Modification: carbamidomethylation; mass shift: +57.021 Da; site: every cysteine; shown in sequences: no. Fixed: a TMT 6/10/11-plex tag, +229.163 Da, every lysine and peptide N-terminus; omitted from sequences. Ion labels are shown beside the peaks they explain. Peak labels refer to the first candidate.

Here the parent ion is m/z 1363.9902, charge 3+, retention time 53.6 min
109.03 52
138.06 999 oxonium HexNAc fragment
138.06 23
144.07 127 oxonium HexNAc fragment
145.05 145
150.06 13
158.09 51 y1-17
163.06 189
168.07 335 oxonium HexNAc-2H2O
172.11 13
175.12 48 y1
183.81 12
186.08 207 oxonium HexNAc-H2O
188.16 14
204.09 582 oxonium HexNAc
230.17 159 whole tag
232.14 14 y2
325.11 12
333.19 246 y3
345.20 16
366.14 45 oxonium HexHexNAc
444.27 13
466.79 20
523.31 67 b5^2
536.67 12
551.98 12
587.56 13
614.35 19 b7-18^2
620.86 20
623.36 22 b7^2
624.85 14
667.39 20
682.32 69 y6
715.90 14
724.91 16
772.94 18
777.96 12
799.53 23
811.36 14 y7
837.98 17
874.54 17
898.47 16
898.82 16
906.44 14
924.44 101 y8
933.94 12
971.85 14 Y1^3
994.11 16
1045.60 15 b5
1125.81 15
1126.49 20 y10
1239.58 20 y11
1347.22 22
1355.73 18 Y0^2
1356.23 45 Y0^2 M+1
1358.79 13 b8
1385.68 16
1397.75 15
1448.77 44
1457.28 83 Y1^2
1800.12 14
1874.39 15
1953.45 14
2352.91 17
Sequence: EKTNN(HexNAc2Hex6)ISILLSDLEFSDTGR selected as M+1 (90%)
PTMs: an N-glycan of composition HexNAc2Hex6 on N5 | Molecular formula: C164[13C]8H284N30[15N]2O80 | Residues whose order the peaks leave open: E1-N5, I6-S7, S11-D12, F15-D17

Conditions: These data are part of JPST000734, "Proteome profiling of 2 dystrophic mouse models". Taxon: Mus musculus. Sample details: strain: C57BL/6 background; material: tibialis anterior muscle; health: mixed: healthy and Duchenne muscular dystrophy models; time: 80 weeks of age; multiplexed genotypes: wild type, mdx, mdx52 (3 mice each); fraction: IEF fraction 35. enzyme=trypsin. Instrument: Q Exactive (fragmentation by HCD).